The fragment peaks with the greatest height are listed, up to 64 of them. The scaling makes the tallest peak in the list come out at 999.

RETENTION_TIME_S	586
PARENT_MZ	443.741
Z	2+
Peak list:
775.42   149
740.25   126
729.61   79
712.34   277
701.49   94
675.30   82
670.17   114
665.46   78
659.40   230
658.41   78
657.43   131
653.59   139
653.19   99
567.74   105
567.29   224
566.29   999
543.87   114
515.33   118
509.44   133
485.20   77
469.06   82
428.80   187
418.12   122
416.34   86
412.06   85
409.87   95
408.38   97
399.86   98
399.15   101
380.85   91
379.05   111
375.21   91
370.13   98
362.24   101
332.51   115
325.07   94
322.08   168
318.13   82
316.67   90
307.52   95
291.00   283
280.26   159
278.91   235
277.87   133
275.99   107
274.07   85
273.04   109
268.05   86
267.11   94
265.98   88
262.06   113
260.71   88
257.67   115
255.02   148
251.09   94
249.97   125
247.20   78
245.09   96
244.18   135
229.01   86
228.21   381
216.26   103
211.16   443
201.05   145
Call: ARPPSGSSK - confident
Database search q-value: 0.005; Precursor neutral mass: 885.467 Da; Residues the ladder does not order: A1-R2, P4-S5, S7-K9
Marked peaks: 211.16 [b2-NH3], 228.21 [b2], 325.07 [b3], 509.44 [b5], 566.29 [b6], 567.29 [b6 isotope], 659.40 [y7]

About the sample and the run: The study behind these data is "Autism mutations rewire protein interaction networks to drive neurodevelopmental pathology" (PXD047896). Sample: Homo sapiens. The sample: method: Orbitrap Fusion Lumos, label-free. The protease used was trypsin. Ion dissociation was performed by HCD. Fragment masses are of low resolution, good to about 0.5 m/z.